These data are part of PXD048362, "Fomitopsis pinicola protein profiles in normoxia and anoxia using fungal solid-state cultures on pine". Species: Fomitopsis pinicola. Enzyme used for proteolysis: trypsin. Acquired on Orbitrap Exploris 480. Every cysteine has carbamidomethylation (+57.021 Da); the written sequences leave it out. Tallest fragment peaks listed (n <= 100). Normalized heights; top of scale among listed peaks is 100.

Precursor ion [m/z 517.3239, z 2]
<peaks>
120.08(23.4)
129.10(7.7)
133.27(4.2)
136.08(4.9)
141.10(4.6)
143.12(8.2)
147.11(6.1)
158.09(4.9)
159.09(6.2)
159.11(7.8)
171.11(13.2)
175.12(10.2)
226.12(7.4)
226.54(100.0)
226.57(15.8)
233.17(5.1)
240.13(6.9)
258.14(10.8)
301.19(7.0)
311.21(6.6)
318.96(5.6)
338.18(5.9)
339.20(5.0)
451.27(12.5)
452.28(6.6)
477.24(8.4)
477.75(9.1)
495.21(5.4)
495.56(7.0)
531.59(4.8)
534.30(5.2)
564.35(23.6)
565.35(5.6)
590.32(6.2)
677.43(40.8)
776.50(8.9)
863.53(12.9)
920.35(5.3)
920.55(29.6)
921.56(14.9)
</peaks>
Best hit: unknown
Precursor neutral mass: 1032.633 Da